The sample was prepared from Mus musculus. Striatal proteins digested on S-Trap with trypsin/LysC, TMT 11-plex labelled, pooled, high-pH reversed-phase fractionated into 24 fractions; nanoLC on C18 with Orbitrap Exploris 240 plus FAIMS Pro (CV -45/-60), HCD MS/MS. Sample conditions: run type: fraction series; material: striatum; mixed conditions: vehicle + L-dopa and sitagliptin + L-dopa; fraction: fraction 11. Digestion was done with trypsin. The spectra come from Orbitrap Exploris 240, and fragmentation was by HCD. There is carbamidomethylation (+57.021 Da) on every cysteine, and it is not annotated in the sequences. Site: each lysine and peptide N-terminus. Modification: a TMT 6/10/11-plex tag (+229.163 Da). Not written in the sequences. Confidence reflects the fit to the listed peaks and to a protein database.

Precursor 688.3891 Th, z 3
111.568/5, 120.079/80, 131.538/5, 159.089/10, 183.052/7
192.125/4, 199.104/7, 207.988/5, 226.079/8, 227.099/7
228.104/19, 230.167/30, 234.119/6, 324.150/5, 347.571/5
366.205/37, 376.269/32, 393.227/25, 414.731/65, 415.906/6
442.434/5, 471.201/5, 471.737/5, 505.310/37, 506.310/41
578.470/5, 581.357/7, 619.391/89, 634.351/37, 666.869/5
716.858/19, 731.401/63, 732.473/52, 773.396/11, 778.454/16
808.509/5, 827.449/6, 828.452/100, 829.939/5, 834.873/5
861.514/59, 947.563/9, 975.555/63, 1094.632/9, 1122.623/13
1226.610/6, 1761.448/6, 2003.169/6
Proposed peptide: YLIIENFIPPEEK [99%]
Modifications: only the fixed ones; Molecular formula: C93[13C]8H157N17[15N]2O26; Calculated monoisotopic mass: 2062.1756 Da; Precursor mass error: -14.6 ppm; Cleavages seen: 12 of 12; Residues whose order the peaks leave open: none
Fragment assignments: y5 (828.452) | b3 (619.391) | Imm-F (120.079) | y5(2+) (414.731) | y4 (731.401) | b6 (975.555) | b5 (861.514) | b4 (732.473) | b2 (506.310) | y2 (505.310) | y3 (634.351) | y4(2+) (366.205) | y1 (376.269) | tag ion (230.167) | b1 (393.227) | b7 (1122.623) | a6 (947.563) | a7 (1094.632) | int(PE-CO) (199.104) | int(PE) (227.099) | y12-NH3(2+) (827.449) | int(PPE) (324.150)